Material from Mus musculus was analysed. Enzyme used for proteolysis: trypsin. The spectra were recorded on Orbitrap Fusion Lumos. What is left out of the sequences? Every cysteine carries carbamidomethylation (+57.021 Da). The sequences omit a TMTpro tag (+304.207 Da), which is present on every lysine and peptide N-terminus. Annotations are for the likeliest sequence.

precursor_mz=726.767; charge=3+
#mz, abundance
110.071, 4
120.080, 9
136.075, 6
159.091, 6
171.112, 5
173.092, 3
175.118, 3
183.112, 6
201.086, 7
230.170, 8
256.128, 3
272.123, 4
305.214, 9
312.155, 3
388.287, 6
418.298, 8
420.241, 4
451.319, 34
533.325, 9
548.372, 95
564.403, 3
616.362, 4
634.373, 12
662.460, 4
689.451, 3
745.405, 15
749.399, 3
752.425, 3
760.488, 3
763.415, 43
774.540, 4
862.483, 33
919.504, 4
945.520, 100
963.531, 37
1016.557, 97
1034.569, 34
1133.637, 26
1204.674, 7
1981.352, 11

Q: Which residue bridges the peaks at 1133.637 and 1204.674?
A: The spacing of 71.037 matches alanine (A), whose residue mass is 71.037.

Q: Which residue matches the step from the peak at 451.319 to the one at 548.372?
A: Delta = 97.053; match: proline (P) (residue mass 97.053).

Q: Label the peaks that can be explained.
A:
y1 +K: 451.319
y2 +P: 548.372
y4 +IL: 774.540
b1 +D: 420.241
b2 +I: 533.325
b3 +T: 634.373
b4 +E: 763.415
b5 +V: 862.483
b6 +T: 963.531
b7 +A: 1034.569
b8 +V: 1133.637
b9 +A: 1204.674
b3-H2O: 616.362
b4-H2O: 745.405
b6-H2O: 945.520
b7-H2O: 1016.557
internal-AV: 171.112
internal-TA: 173.092
internal-AE: 201.086
internal-AEA: 272.123
cleaved tag: 305.214

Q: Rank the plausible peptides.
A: DITEVTAVAEAILPK [99%]